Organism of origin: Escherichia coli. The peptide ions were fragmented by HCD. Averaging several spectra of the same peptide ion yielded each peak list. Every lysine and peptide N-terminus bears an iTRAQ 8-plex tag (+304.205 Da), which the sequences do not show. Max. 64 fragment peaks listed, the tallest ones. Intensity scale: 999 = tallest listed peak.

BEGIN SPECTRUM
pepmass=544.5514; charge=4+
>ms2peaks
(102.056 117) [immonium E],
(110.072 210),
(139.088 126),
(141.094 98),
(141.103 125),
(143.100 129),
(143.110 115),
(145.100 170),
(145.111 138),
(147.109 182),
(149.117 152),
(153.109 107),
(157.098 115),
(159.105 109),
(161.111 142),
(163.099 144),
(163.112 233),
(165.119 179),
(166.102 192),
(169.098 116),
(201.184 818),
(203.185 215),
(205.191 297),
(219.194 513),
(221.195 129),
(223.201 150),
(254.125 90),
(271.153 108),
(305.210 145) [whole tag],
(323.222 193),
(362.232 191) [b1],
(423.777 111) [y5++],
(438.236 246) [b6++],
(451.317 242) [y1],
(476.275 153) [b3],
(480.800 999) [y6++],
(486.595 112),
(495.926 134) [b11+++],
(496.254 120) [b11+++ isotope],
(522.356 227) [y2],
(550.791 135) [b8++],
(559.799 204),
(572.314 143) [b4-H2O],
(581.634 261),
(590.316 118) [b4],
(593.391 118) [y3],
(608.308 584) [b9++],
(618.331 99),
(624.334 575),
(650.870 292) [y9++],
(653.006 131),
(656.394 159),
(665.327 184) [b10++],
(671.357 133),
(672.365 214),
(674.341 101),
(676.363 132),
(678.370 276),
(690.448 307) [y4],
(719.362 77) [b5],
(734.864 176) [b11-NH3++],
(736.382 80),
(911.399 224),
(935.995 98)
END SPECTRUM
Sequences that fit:
1) GGGNERPQN[Deamidated]NRPAAK 95%
Calculated monoisotopic mass: 2174.1766 Da
Intensity explained: 37%
Cleavages seen: 12 of 14
Protein: Protein YhgF (yhgF, P46837)
Residues: 733-747
Species: Escherichia coli
Order not fixed by the main ion series: P7-Q8